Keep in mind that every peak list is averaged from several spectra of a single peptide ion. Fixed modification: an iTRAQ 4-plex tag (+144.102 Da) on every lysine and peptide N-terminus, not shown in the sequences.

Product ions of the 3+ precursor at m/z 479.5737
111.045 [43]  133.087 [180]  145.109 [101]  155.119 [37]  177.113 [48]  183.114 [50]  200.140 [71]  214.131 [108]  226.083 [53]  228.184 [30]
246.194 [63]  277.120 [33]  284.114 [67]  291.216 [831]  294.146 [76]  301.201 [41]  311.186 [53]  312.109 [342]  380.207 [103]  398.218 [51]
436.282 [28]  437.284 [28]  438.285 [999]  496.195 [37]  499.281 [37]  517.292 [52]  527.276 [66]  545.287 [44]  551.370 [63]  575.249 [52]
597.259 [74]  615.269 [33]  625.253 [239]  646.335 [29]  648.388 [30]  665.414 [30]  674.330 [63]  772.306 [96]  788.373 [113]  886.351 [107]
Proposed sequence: S[Phospho]PSFENIFK
Conf.: 99%
PTMs: phosphorylation on S1; Molecular formula: C58[13C]6H98N13[15N]2O20P; Monoisotopic mass: 1435.6992 Da; Intensity explained: 73%; Bonds covered: 6 of 8; Residues the ladder does not order: P2-S3, F4-E5
Peak identities: 438.285 y2, 291.216 y1, 312.109 b1, 625.253 b4-H2O, 788.373 b6-H3PO4, 886.351 b6, 145.109 tag ion, 772.306 b5, 284.114 a1, 674.330 b5-H3PO4, 551.370 y3, 311.186 b2-H3PO4, 575.249 PSFEN internal, 398.218 b3-H3PO4, 545.287 b4-H3PO4, 496.195 b3, 277.120 FE internal, 648.388 y4-NH3, 665.414 y4

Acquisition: The sample was obtained from Plasmodium falciparum. Precursors were fragmented using HCD.